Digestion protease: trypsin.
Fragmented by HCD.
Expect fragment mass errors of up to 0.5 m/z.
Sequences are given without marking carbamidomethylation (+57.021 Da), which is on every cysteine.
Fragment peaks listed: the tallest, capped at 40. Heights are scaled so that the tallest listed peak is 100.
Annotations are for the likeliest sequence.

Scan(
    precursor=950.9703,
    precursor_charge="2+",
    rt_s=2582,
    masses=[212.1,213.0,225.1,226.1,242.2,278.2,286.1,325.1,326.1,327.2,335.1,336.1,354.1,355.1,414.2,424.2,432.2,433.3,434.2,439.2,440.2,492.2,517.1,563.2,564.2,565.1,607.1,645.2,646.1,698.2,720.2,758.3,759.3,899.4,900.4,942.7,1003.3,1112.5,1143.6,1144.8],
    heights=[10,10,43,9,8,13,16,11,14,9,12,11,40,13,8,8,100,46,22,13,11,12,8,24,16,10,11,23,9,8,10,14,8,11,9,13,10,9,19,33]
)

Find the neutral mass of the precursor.
It is 1899.926 Da, since (m/z − 1.00728) × 2 gives that value.

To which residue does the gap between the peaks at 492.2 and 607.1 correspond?
The spacing of 114.9 matches aspartate (D), whose residue mass is 115.0.

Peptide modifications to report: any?
No modification to report.

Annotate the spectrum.
y4: 492.2
y5: 607.1
y6: 720.2
y10: 1143.6
b2: 225.1
b3: 354.1
b4: 517.1
b5: 645.2
b6: 758.3
a3: 326.1
b3+i: 355.1
b5+i: 646.1
b6+i: 759.3

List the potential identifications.
- SHEYQIPNLVLDETDK | almost certain

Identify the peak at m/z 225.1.
m/z 225.1: b2, the first 2 residues (SH), charge 1+.

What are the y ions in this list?
y4, y5, y6 and y10.